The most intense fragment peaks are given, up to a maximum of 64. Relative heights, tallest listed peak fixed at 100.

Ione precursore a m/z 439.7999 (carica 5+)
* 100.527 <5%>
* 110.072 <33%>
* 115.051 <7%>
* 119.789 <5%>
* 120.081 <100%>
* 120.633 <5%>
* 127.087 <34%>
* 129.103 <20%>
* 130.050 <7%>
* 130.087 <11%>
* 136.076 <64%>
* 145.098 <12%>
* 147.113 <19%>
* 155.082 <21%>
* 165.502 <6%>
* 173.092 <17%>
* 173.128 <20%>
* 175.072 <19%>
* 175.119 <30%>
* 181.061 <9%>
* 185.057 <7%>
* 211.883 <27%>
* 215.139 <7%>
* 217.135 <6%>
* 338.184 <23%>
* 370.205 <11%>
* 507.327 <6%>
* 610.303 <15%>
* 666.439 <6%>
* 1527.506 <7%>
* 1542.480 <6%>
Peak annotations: 110.072 -> immonium H; 120.081 -> immonium F; 127.087 -> a2; 136.076 -> immonium Y; 155.082 -> b2; 175.119 -> y1; 370.205 -> y6^2; 610.303 -> y10^2
Proposed peptides:
* GPDSDGYFHDEHVGFGFRR [tentative, 60%]

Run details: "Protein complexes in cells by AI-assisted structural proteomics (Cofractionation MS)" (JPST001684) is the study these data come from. The biological material was derived from Bacillus subtilis subsp. subtilis str. 168. Sample conditions: strain: 168. Peptides were generated by digestion with trypsin. Acquired on Q Exactive.